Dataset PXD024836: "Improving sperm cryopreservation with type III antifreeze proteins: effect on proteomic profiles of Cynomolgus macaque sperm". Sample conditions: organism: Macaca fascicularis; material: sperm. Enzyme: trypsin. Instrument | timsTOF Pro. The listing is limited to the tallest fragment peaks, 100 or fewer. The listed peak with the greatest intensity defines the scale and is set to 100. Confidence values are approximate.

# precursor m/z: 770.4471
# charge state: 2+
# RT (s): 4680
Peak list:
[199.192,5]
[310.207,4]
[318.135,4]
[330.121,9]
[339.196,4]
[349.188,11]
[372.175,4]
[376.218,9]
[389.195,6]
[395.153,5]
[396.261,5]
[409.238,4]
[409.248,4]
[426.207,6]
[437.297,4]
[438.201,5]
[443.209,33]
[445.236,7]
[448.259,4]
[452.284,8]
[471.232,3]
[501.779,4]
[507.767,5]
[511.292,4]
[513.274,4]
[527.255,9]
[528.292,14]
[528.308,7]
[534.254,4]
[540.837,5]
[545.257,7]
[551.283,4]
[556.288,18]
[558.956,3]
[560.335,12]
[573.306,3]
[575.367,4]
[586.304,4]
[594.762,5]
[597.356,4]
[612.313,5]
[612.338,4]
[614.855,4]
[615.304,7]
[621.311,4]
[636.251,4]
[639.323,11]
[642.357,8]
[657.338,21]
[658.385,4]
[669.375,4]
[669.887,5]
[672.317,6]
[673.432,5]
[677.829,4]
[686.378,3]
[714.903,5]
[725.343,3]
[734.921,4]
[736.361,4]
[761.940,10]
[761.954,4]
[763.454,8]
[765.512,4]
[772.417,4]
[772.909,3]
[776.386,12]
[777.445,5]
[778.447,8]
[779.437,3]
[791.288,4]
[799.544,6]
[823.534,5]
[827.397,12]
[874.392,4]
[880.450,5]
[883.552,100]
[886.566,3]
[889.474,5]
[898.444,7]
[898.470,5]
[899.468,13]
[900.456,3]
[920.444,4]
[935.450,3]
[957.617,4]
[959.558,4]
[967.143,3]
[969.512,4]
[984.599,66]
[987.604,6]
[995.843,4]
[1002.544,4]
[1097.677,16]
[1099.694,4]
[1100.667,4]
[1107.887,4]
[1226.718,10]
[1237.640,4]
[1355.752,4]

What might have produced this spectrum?
LAEELTPLILATQK
Probability: 0.99

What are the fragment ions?
372.175 = int. EEL | 376.218 = y3+ | 443.209 = b4+ | 540.837 = y10-NH3++ | 556.288 = b5+ | 560.335 = y5+ | 639.323 = b6-H2O+ | 657.338 = b6+ | 669.375 = y12-H2O++ | 669.887 = y12-NH3++ | 673.432 = y6+ | 761.940 = precursor-NH3++ | 883.552 = y8+ | 984.599 = y9+ | 1097.677 = y10+ | 1226.718 = y11+ | 1355.752 = y12+

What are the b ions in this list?
b4, b5 and b6.